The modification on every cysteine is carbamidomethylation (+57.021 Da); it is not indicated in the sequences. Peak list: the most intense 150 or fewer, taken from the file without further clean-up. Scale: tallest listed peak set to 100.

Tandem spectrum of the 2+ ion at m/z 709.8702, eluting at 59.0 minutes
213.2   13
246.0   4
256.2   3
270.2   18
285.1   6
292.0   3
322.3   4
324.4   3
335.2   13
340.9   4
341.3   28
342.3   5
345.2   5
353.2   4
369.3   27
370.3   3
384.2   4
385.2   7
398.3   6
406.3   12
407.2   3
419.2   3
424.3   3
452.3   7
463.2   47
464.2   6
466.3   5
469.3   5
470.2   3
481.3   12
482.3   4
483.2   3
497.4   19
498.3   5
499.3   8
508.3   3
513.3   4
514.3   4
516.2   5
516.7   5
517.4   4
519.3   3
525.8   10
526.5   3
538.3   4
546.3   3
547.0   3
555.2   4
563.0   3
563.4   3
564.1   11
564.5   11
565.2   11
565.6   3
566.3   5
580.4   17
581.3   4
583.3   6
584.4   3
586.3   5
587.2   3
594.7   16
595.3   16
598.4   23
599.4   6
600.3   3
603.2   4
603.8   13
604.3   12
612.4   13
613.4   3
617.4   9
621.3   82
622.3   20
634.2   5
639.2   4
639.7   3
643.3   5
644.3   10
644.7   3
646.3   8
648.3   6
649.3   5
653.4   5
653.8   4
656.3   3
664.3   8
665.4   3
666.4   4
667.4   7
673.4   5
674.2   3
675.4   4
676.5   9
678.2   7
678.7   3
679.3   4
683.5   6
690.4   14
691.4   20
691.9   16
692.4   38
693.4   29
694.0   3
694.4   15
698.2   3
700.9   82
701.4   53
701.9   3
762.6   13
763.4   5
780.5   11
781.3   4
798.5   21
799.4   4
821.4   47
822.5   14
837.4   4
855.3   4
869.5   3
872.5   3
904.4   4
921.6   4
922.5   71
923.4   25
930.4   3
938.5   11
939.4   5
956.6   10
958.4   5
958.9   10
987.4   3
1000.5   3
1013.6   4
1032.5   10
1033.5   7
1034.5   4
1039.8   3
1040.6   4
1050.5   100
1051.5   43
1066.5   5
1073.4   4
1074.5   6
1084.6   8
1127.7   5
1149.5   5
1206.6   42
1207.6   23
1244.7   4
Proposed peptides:
1. IVGVQTLSGTGACR (0.99)
Mods: only the fixed ones | Explained intensity: 57% | Bonds covered: 10 of 13 | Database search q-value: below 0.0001
Peaks accounted for: y2 = 335.2; y3 = 406.3; y4 = 463.2; y6 = 621.3; y8 = 821.4; y9 = 922.5; y10 = 1050.5; y10 2+ = 525.8; y11 = 1149.5; y12 = 1206.6; y12 2+ = 603.8; b2 = 213.2; b3 = 270.2; b4 = 369.3; b5 = 497.4; b6 = 598.4; b8 = 798.5; b10 = 956.6; b11 = 1013.6; b12 = 1084.6; b13 = 1244.7; y7-H2O = 690.4; y10-H2O = 1032.5; b6-H2O = 580.4; b8-H2O = 780.5; b10-H2O = 938.5; a4 = 341.3; a5 = 469.3; precursor-H2O 2+ = 700.9; b4 isotope = 370.3; y3 isotope = 407.2; y4 isotope = 464.2; b5 isotope = 498.3; b6 isotope = 599.4; y6 isotope = 622.3; b8-H2O isotope = 781.3; b8 isotope = 799.4; y8 isotope = 822.5; y9 isotope = 923.4; y10 isotope = 1051.5; y12 isotope = 1207.6

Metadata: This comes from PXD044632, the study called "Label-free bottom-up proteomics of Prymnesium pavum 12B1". The sample analysed here came from Prymnesium parvum. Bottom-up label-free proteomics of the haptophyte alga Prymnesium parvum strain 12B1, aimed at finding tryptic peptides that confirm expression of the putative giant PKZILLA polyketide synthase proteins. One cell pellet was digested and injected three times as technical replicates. Proteins were proteolysed with trypsin. MS/MS on Orbitrap Fusion, fragmentation by CID. Low-resolution MS/MS; allow 0.5 m/z on fragment masses.